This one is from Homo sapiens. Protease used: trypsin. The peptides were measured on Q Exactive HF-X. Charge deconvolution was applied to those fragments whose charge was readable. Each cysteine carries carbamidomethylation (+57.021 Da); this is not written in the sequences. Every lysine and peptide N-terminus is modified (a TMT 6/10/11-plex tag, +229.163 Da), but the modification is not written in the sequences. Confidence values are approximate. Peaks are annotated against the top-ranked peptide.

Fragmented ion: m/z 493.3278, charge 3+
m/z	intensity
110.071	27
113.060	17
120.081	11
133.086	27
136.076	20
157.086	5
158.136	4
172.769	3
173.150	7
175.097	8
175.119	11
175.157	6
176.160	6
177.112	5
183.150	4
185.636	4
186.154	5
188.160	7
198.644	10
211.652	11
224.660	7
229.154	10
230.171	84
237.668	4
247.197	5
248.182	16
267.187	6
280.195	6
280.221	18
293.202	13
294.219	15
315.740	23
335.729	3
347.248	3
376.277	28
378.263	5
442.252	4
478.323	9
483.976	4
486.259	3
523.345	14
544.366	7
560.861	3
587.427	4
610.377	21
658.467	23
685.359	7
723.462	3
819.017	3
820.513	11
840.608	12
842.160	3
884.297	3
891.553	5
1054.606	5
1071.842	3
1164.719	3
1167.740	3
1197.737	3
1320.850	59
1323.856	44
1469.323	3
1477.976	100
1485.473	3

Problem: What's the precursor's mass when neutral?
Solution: Neutral mass = 3 × (m/z − 1.00728) = 1476.962 Da.

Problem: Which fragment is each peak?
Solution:
ion	m/z
y_1 +K	376.277
y_2 +F	523.345
y_3 +S	610.377
y_4 +I	723.462
y_5 +P	820.513
y_6 +A	891.553
b_1 +K	587.427
b_1(2+)	294.219
b_2 +A	658.467
b_3(2+) +P	378.263
b_5(2+) +IS	478.323
prec	1477.976
immonium F	120.081
cleaved tag	230.171

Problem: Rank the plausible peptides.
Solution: KAPISFK (secure, 99%)